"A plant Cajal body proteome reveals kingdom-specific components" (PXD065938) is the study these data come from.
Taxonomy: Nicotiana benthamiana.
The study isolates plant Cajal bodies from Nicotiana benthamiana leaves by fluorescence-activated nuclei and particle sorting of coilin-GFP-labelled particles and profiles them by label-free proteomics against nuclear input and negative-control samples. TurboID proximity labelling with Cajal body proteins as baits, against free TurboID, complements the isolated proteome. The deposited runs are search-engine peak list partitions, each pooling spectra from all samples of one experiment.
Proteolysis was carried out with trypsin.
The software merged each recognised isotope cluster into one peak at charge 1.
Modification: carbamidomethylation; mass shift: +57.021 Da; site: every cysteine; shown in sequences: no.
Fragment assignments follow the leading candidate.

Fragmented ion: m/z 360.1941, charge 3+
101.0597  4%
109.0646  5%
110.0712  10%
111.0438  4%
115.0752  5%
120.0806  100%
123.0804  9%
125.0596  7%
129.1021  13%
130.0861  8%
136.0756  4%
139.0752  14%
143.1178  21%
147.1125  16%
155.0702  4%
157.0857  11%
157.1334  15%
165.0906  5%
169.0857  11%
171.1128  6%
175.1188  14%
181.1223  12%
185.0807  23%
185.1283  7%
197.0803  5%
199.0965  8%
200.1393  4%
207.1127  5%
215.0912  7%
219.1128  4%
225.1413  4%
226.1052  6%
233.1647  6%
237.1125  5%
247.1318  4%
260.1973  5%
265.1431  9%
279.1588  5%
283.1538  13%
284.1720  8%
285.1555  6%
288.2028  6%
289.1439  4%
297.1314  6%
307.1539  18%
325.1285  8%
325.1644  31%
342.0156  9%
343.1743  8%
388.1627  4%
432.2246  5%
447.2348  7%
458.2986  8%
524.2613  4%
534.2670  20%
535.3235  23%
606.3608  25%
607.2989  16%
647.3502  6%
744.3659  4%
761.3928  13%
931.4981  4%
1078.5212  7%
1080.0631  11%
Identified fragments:
- y1, 147.1125
- y2, 284.1720
- y3, 447.2348
- y4, 534.2670
- y5, 647.3502
- y6, 761.3928
- y8, 931.4981
- b4, 432.2246
- y1-H2O, 129.1021
- y1-NH3, 130.0861
- y6-NH3, 744.3659
- GLN internal, 285.1555
- SYH internal, 388.1627
- immonium H, 110.0712
- immonium F, 120.0806
- immonium Y, 136.0756
Candidate: FGLNISYHK - very high, 99%
Calculated mass: 1077.5607 Da | Precursor error: -0.2 ppm | Backbone bonds with an ion: 7 of 8 | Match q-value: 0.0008